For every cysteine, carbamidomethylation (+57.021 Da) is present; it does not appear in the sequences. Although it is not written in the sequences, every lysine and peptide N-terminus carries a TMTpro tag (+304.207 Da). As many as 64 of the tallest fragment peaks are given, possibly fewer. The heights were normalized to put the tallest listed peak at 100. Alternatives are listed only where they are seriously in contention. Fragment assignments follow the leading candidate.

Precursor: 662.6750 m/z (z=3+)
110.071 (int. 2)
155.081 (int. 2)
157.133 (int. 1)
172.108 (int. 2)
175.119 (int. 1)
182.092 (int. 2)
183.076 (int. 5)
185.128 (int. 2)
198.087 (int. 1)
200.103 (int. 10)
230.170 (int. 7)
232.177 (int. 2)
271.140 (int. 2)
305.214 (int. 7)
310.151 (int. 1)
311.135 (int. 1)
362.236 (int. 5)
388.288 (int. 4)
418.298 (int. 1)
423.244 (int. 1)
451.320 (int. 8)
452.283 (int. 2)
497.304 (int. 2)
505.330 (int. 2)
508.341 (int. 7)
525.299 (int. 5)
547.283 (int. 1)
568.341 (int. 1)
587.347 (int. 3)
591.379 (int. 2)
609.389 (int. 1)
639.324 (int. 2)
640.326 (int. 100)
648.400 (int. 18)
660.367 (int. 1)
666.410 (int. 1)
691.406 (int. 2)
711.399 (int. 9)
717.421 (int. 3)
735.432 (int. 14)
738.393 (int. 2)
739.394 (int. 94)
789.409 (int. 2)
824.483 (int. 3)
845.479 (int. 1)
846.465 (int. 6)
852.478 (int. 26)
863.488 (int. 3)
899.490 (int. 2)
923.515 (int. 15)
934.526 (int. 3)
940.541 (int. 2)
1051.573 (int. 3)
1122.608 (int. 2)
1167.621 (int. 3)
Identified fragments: 172.108 y3-H2O++; 175.119 y1; 305.214 tag ion; 452.283 b1; 547.283 y5; 660.367 y6; 789.409 y7
Match: FSNQETSVEIGESVR
Probability: 90%
Elemental formula: C78[13C]7H137N21[15N]2O31; Cleavages seen: 5 of 14; From protein: Ribose-phosphate pyrophosphokinase 2 (Prps2, Q9CS42); Observed mass: 1985.003 Da; Residues whose order the peaks leave open: S2-V8, G11-V14

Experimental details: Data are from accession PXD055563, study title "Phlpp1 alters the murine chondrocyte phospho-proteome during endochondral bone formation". This one is from Mus musculus. Sample details: material: chondrocytes; extract: total protein (unenriched); fraction: 07. Digestion of the proteins employed trypsin. Instrument of acquisition: Orbitrap Fusion Lumos.